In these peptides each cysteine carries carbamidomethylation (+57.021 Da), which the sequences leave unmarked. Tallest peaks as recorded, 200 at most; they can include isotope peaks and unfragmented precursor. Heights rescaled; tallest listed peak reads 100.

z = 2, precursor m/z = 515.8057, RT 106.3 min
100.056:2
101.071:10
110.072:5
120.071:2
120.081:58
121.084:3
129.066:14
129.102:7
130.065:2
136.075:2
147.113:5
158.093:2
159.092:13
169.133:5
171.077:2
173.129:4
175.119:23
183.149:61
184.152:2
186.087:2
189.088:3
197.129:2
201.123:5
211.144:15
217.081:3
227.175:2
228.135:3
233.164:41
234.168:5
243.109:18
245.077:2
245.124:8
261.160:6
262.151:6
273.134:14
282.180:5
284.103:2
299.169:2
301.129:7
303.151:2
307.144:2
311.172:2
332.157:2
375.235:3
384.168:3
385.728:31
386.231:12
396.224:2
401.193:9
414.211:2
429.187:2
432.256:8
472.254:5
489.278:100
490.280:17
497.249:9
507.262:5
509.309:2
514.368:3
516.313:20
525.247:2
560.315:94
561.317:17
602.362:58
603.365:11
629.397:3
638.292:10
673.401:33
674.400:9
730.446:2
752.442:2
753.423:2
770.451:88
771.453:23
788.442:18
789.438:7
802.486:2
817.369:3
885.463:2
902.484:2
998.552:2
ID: FLPIANISR (prob. 99%)
Formula: C48H79N13O12
Theoretical neutral mass: 1029.5971 Da
Precursor mass error: -0.3 ppm
Share of listed intensity explained: 69%
Cleavages seen: 7 of 8
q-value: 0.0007
Measured neutral mass: 1029.597 Da
Residues whose order the peaks leave open: F1-L2
Interpreted peaks: 120.08 imm. F | 121.08 imm. F isotope | 158.09 y1-NH3 | 173.13 internal IS-CO | 175.12 y1 | 183.15 internal LP-CO | 184.15 internal LP-CO isotope | 186.09 internal AN | 201.12 internal IS | 211.14 internal LP | 228.14 internal NI | 233.16 a2 | 234.17 a2 isotope | 245.12 y2-NH3 | 261.16 b2 | 262.15 y2 | 282.18 internal PIA | 299.17 internal IAN | 375.24 y3 | 385.73 y7^2 | 386.23 y7^2 isotope | 396.22 internal PIAN | 472.25 y4-NH3 | 489.28 y4 | 490.28 y4 isotope | 509.31 internal PIANI | 560.32 y5 | 561.32 y5 isotope | 673.40 y6 | 674.40 y6 isotope | 753.42 y7-NH3 | 770.45 y7 | 771.45 y7 isotope

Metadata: Peptides were produced with trypsin as the protease. Spectra from Q Exactive.